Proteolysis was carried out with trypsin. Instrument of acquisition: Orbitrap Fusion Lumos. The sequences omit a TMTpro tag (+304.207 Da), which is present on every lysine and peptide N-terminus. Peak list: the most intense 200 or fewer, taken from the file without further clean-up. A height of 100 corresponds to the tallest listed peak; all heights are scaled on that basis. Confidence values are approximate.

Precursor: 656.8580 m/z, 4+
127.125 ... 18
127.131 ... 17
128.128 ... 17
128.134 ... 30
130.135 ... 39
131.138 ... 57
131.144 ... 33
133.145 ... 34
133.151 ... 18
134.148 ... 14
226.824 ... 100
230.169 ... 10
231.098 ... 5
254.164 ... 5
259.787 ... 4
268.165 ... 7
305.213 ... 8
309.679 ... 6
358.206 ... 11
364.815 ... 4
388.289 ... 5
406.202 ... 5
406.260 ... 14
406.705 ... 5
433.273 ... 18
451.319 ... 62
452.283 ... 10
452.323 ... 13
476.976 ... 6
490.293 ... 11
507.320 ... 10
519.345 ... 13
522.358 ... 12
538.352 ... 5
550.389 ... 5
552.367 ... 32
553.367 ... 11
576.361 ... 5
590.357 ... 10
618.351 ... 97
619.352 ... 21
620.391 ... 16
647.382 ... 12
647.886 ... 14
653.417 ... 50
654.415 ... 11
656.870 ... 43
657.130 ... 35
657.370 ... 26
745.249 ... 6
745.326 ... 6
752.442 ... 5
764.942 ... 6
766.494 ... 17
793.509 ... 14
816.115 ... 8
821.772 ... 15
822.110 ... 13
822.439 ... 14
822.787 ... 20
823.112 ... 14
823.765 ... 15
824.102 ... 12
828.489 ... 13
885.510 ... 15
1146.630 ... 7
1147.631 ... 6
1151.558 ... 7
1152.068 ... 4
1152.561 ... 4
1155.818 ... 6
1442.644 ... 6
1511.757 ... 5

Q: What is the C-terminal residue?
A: Lysine, K.

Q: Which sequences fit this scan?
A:
- QGQPIGLGEASNDTWITTK	very strong

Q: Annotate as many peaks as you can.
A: 451.319 = y1, 552.367 = y2, 653.417 = y3, 766.494 = y4, 433.273 = b1, 490.293 = b2, 618.351 = b3, 828.489 = b5, 885.510 = b6, 590.357 = a3, 268.165 = int. PIG, 305.213 = cleaved tag, 127.125 = tag reporter, 127.131 = tag reporter, 128.128 = tag reporter, 128.134 = tag reporter, 130.135 = tag reporter, 131.138 = tag reporter, 131.144 = tag reporter, 133.145 = tag reporter, 133.151 = tag reporter, 134.148 = tag reporter, 452.323 = y1+i, 553.367 = y2+i, 619.352 = b3+i, 654.415 = y3+i

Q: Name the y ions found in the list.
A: y1, y2, y3 and y4.